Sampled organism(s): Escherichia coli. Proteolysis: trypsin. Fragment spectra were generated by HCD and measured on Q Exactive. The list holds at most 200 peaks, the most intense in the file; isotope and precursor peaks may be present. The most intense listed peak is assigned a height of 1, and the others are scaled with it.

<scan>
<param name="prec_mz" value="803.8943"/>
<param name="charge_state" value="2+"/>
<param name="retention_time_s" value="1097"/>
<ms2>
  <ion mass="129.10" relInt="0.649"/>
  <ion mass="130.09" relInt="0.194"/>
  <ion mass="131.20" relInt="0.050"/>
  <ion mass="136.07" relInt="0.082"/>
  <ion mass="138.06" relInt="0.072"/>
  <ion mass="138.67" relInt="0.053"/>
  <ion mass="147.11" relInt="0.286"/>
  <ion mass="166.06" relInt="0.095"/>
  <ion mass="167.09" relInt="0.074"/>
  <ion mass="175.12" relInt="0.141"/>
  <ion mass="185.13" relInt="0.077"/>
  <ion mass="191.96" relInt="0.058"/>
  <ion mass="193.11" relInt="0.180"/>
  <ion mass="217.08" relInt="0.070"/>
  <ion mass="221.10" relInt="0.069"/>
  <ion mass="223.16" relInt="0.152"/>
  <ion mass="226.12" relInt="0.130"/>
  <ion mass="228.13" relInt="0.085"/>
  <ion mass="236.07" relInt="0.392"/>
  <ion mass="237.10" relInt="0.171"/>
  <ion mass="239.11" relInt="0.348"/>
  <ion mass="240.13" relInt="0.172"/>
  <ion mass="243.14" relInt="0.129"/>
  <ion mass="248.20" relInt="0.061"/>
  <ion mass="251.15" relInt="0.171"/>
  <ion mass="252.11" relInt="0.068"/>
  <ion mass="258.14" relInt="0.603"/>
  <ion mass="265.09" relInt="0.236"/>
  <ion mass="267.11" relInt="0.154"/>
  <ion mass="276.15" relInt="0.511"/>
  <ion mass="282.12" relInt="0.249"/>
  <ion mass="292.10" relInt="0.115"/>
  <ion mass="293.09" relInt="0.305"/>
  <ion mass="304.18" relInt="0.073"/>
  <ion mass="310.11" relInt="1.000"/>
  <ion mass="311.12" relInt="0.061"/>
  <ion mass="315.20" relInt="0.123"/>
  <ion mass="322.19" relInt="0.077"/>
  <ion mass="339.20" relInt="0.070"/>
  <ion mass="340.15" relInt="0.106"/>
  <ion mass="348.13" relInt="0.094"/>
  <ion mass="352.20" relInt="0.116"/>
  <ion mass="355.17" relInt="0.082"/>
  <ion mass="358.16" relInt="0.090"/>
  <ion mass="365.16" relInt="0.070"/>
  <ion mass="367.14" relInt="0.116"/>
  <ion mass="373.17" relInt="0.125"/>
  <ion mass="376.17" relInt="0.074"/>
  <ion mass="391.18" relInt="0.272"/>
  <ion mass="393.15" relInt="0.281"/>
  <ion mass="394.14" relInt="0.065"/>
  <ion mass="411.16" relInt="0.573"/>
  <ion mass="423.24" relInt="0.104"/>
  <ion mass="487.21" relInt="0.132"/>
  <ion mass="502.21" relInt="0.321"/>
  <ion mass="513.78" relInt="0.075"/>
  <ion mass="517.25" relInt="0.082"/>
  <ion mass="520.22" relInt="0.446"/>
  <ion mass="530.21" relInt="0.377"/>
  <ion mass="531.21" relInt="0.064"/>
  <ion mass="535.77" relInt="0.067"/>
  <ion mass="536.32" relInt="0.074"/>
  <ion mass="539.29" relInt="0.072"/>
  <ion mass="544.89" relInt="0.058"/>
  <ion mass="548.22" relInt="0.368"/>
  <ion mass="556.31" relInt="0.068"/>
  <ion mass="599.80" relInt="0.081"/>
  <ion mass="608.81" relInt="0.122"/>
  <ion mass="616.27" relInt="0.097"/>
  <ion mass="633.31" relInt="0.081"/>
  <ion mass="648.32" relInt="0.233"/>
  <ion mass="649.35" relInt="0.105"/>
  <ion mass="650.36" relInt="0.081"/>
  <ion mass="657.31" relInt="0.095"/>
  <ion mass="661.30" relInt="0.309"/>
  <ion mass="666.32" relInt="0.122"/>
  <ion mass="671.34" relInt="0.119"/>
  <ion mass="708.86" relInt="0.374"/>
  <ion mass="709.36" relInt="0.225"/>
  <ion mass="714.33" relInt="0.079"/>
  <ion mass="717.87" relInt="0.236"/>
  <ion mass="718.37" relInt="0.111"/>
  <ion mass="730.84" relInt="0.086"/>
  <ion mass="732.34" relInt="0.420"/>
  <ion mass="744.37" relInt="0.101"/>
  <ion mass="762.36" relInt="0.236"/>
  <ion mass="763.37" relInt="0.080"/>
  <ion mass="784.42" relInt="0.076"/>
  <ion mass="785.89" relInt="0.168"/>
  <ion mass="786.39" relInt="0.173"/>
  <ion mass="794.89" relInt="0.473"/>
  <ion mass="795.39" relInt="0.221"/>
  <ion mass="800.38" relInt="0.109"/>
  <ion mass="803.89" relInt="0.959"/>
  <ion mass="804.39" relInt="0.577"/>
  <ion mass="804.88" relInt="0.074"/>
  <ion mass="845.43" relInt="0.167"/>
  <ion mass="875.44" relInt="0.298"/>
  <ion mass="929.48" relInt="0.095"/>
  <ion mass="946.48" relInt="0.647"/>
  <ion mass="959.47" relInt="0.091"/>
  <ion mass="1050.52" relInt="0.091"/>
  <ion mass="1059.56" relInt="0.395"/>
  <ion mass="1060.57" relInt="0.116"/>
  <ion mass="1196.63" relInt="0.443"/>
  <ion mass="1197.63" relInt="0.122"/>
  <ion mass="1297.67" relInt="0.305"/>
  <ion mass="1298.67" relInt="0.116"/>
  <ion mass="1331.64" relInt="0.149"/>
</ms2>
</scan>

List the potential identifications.
[Carbamidomethyl]-DHTHLALNKEDEK (highly likely, 85%) / anything else (less likely, 15%)

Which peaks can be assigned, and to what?
y1-H2O: 129.10
y1-NH3: 130.09
y1: 147.11
int. LA: 185.13
int. HT-H2O: 221.10
int. HL-CO: 223.16
int. LN: 228.13
int. HT: 239.11
int. NK: 243.14
int. HL: 251.15
y2-H2O: 258.14
y2: 276.15
a2: 282.12
b2-H2O: 292.10
b2: 310.11
b2 M+1: 311.12
int. HLA: 322.19
int. THL: 352.20
int. HTH-H2O: 358.16
y3-H2O: 373.17
int. HTH: 376.17
y3: 391.18
b3-H2O: 393.15
b3: 411.16
int. THLA: 423.24
int. NKED: 487.21
y4-H2O: 502.21
y4: 520.22
b4-H2O: 530.21
b4-H2O M+1: 531.21
b9-NH3^2: 535.77
b4: 548.22
b10-H2O^2: 599.80
b10^2: 608.81
a5: 633.31
y5: 648.32
y11^2: 649.35
b11-H2O^2: 657.31
b5: 661.30
b11^2: 666.32
y12-H2O^2: 708.86
y12-H2O^2 M+1: 709.36
b6-H2O: 714.33
y12^2: 717.87
y12^2 M+1: 718.37
b12^2: 730.84
b6: 732.34
y6: 762.36
y6 M+1: 763.37
parent-H2O^2: 794.89
parent-H2O^2 M+1: 795.39
parent^2: 803.89
parent^2 M+1: 804.39
b7: 845.43
y7: 875.44
y8: 946.48
b8: 959.47
y9: 1059.56
y9 M+1: 1060.57
y10: 1196.63
y10 M+1: 1197.63
y11: 1297.67
y11 M+1: 1298.67
b11: 1331.64

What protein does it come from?
Respiratory nitrate reductase 1 alpha chain (narG, P09152), residues 982 to 994.

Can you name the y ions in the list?
y1, y2, y3, y4, y5, y6, y7, y8, y9, y10, y11 and y12.